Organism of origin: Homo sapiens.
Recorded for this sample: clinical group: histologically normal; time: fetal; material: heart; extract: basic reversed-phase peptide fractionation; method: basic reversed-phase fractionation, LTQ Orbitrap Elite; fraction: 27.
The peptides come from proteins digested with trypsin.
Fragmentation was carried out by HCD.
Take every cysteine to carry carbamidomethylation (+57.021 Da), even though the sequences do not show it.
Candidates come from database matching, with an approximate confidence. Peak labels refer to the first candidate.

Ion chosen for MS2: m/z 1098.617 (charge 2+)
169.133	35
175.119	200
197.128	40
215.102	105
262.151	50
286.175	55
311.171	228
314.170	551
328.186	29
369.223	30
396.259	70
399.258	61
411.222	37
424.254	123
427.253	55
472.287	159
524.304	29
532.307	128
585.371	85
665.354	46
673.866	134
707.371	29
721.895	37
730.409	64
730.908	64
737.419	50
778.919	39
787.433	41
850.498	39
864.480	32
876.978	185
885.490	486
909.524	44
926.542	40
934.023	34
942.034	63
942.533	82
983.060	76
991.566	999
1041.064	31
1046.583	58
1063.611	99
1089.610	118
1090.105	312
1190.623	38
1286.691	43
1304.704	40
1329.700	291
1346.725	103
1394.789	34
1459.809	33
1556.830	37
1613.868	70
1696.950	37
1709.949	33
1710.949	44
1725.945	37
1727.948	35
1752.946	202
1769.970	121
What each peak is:
175.119,y1 +R
262.151,y2 +S
472.287,y4 +PI
585.371,y5 +L
926.542,y8 +GQR
1063.611,y9 +H
1346.725,y12 +PGE
673.866,y12++
1459.809,y13 +L
730.409,y13++
787.433,y14++ +N
1769.970,y16 +PV
885.490,y16++
942.034,y17++ +I
991.566,y18++ +V
215.102,b2 +VD
314.170,b3 +V
427.253,b4 +I
524.304,b5 +P
737.419,b7 +VN
850.498,b8 +L
909.524,y8-NH3
1046.583,y9-NH3
1329.700,y12-NH3
665.354,y12-NH3++
721.895,y13-NH3++
1556.830,y14-NH3
778.919,y14-NH3++
1752.946,y16-NH3
876.978,y16-NH3++
983.060,y18-NH3++
286.175,a3
399.258,a4
1089.610,prec-H2O++
1090.105,prec-NH3++
169.133,int. PV-CO
197.128,int. PV
311.171,int. PVN
328.186,int. DVI
424.254,int. IPVN
730.908,y13++ 13C
942.533,y17++ 13C
Peptide call: VDVIPVNLPGEHGQRLPISR
P(correct): 0.99
PTMs: none
Precursor neutral mass: 2195.219 Da
Residues the ladder does not order: V1-D2, P9-E11, G13-R15, P17-I18